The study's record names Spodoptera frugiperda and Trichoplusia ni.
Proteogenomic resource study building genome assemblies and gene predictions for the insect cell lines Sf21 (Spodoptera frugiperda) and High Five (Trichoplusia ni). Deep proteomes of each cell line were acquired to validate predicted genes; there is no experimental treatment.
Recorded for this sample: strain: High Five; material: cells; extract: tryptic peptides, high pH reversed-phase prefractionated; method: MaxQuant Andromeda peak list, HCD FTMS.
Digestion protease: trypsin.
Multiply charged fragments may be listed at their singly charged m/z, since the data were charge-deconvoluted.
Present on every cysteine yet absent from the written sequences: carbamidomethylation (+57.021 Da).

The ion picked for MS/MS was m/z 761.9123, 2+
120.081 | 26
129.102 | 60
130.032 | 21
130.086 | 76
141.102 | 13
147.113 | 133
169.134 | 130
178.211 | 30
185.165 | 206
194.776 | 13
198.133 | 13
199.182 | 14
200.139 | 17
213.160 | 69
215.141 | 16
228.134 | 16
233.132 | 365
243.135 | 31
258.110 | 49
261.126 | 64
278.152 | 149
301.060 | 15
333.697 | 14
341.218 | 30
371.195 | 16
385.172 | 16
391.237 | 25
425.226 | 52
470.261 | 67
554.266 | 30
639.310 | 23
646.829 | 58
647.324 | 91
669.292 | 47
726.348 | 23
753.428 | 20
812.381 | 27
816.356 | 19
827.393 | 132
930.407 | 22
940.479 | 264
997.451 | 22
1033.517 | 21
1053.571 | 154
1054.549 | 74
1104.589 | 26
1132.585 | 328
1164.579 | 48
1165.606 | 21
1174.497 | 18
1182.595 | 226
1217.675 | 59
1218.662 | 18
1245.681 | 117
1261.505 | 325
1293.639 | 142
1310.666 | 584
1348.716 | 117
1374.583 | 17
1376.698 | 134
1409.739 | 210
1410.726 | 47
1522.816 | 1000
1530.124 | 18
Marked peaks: 147.113 [y1], 278.152 [y2], 391.237 [y3], 639.310 [y5], 726.348 [y6], 827.393 [y7], 940.479 [y8], 1053.571 [y9], 1182.595 [y10], 1310.666 [y11], 1409.739 [y12], 213.160 [b2], 341.218 [b3], 470.261 [b4], 1132.585 [b10], 1245.681 [b11], 1376.698 [b12], 129.102 [y1-H2O], 130.086 [y1-NH3], 261.126 [y2-NH3], 1293.639 [y11-NH3], 646.829 [y11-H2O^2+], 647.324 [y11-NH3^2+], 185.165 [a2], 1104.589 [a10], 1217.675 [a11], 1348.716 [a12], 1522.816 [prec], 200.139 [internal VQ-CO], 215.141 [internal LT], 228.134 [internal VQ], 243.135 [internal EI], 258.110 [internal QE], 371.195 [internal QEI]
Best hit: IVQEILTSPELMK + a sodium ion in place of a proton (+21.982 Da) (site open) (very likely, 90%)
Protein: Aspartate aminotransferase (LOC113493187, A0A7E5VEX4) | Position in protein: 325-337